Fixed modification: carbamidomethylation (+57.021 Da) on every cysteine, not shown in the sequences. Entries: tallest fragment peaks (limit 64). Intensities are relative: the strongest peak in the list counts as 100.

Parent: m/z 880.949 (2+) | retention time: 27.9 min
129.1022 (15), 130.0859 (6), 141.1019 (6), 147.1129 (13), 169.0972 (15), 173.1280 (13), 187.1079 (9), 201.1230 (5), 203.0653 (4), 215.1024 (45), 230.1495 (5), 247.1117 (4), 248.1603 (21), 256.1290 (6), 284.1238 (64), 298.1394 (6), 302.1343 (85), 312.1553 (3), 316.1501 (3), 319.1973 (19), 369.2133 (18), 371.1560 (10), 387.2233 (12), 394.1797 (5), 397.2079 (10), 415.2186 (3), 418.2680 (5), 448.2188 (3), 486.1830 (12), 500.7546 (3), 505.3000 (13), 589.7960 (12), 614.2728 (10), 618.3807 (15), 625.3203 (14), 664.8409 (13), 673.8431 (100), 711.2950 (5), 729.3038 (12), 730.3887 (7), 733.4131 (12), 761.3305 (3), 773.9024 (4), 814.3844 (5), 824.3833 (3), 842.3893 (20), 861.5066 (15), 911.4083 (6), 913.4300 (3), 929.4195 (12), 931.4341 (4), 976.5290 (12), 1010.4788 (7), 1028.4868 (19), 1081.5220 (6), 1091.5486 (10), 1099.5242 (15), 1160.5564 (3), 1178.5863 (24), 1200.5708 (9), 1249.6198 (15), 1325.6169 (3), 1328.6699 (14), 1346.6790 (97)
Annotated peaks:
y1-H2O	129.10
y1-NH3	130.09
PA-CO internal	141.10
y1	147.11
PA internal	169.10
SL-CO internal	173.13
a2	187.11
SL internal	201.12
DS internal	203.07
b2	215.10
y2-H2O	230.15
y2	248.16
PAS internal	256.13
b3-H2O	284.12
DSL-H2O internal	298.14
b3	302.13
DSL internal	316.15
y3	319.20
SLPA internal	369.21
PASD internal	371.16
a4	387.22
b4-H2O	397.21
b4	415.22
y4	418.27
PASDD internal	486.18
y5	505.30
y11++	589.80
y6	618.38
y12++	625.32
y13-H2O++	664.84
y13++	673.84
y14++	730.39
y7	733.41
y15++	773.90
y8	861.51
y9	976.53
b10-H2O	1010.48
b10	1028.49
y10	1091.55
y11	1178.59
y12	1249.62
b13-H2O	1325.62
y13-H2O	1328.67
y13	1346.68
Putative peptide: VDSLPASDDKDLSVATK 99%
Modifications: none | Theoretical neutral mass: 1759.8840 Da | Explained intensity: 86% | Bonds covered: 15 of 16 | Order taken from the database: V1-D2

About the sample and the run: Conditions of this sample: run type: standard. Fragmentation = HCD. The peptides are synthetic standards.